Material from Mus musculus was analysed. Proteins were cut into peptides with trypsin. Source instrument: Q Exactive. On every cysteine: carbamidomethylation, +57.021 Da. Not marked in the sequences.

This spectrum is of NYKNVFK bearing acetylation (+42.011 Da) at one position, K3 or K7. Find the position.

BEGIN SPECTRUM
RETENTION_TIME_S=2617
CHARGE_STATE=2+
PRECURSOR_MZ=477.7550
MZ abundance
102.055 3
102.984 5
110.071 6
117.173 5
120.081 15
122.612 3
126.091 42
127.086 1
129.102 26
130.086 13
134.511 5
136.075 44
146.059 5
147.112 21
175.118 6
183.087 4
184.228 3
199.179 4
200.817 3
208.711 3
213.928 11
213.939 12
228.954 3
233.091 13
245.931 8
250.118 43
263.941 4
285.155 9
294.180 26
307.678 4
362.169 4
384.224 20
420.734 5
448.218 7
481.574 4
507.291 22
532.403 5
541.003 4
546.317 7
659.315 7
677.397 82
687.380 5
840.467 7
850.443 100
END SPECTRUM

y1 at 147.112, y2 at 294.180 and y4 at 507.291 will fit K3 but will not fit K7. The site is K3: NYK[Acetyl]NVFK.

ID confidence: very strong, 98%
Annotation:
| m/z | ion |
|---|---|
| 120.081 | imm(F) |
| 126.091 | imm(K(ac)-NH3) |
| 129.102 | y1-H2O |
| 130.086 | y1-NH3 |
| 136.075 | imm(Y) |
| 147.112 | y1 |
| 250.118 | a2 |
| 285.155 | internal K[Acetyl]N |
| 294.180 | y2 |
| 384.224 | internal K[Acetyl]NV |
| 420.734 | y6++ |
| 448.218 | b3 |
| 507.291 | y4 |
| 677.397 | y5 |
| 840.467 | y6 |